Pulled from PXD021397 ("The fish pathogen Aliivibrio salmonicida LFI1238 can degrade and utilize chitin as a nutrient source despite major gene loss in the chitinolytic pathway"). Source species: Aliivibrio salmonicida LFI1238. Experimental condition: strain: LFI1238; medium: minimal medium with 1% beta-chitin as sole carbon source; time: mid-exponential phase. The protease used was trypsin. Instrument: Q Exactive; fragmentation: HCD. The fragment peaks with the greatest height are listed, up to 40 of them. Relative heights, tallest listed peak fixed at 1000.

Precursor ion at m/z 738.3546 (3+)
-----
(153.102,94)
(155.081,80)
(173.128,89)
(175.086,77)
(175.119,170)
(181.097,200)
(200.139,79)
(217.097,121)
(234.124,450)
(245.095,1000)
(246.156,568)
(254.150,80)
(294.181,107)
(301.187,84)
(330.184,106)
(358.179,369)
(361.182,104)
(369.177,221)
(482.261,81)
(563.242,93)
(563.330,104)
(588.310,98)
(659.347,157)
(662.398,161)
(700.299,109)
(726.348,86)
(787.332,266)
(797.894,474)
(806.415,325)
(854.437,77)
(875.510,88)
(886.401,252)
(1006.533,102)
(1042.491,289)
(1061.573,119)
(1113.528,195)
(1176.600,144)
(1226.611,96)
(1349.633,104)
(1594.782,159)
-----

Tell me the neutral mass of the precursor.
The calculation (m/z − 1.00728) × 3 returns 2212.042 Da.

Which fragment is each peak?
175.119 y1 | 246.156 y2 | 361.182 y3 | 181.097 y3++ | 563.242 y5 | 700.299 y6 | 787.332 y7 | 886.401 y8 | 1042.491 y10 | 1113.528 y11 | 1226.611 y12 | 1594.782 y16 | 797.894 y16++ | 854.437 y17++ | 245.095 b2-NH3 | 234.124 a2 | 155.081 PG internal | 254.150 PGV internal | 358.179 PM(+15.99)I internal | 369.177 PGVD internal | 482.261 PGVDL internal

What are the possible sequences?
NFPM(+15.99)IPGVDLAGVVSHSDDAR
Confidence in the match: 0.90
Also possible: none

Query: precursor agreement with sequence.
Since the calculated m/z is 738.3600, the error works out to -7.4 ppm.

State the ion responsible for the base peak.
m/z 245.095: b2-NH3, the first 2 residues (NF), charge 1+ after loss of ammonia.